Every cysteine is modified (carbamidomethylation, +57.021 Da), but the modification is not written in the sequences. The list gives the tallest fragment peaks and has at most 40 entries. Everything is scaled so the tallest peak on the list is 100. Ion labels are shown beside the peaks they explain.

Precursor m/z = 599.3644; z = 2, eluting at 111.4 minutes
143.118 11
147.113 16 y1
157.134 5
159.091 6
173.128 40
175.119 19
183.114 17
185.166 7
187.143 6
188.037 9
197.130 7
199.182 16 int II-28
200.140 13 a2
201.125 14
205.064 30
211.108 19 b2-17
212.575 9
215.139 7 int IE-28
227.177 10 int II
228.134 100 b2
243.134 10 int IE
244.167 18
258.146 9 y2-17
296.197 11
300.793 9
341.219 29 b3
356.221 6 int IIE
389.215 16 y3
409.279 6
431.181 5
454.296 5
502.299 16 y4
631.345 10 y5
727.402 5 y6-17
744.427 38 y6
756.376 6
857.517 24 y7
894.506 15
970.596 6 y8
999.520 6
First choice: LNIIIELNQK [very high, 99%]
Modified residues: none; Chemical formula: C54H96N14O16; Calculated mass: 1196.7129 Da; Explained intensity: 57%; Backbone bonds with an ion: 7 of 9; Neutral mass: 1196.714 Da

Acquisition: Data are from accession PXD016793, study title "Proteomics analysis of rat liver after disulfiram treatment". Sample origin: Rattus norvegicus. Conditions of this sample: strain: Sprague-Dawley; material: liver; treatment: none (standard diet alone); dose: 0 mg/kg body weight; medium: standard diet; time: 12 weeks. Peptides were generated by digestion with trypsin. Mass spectrometer Q Exactive, fragmentation HCD.